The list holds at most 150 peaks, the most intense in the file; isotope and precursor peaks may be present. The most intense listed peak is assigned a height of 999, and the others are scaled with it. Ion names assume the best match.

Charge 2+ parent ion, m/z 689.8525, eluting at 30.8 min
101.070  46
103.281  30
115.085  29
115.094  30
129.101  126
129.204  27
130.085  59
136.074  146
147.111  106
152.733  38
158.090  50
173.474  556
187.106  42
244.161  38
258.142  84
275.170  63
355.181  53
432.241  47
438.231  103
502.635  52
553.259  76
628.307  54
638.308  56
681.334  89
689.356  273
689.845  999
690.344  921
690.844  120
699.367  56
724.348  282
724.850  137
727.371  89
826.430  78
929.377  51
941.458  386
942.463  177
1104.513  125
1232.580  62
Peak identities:
mz,ion
147.111,y1 +K
275.170,y2 +Q
438.231,y3 +Y
553.259,y4 +D
628.307,b6
727.371,b7 +V
826.430,b8 +V
941.458,b9 +D
1104.513,b10 +Y
1232.580,b11 +Q
129.101,y1-H2O
130.085,y1-NH3
258.142,y2-NH3
355.181,b7-H2O++
681.334,precursor-NH3++
689.845,precursor++
187.106,internal-SV
101.070,imm(Q)
136.074,imm(Y)
690.344,precursor++ iso1
690.844,precursor++ iso2
942.463,b9 iso1
Plausible peptides:
#1 RAEPSSVVDYQK, confident
PTMs: none; Monoisotopic mass: 1377.6888 Da; Precursor mass error: +1.2 ppm; Share of listed intensity explained: 70%; Backbone bonds with an ion: 6 of 11; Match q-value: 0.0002; Source protein: Annexin (H4Q32_018301, A0ABQ8LD50); Taxon: Labeo rohita; Precursor neutral mass: 1377.690 Da; Order not shown by the fragments: R1-S6

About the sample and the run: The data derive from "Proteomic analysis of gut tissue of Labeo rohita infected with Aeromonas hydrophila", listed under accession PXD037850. In terms of species, the sample is from Labeo rohita. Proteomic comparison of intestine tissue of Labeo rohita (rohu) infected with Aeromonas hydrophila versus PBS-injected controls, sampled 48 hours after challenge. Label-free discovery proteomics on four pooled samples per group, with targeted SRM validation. Experimental condition: material: intestine tissue; treatment: vehicle (PBS injection); time: 48 hours post infection. The protease here was trypsin. The measurements used Orbitrap Fusion as the mass spectrometer and HCD for fragmentation.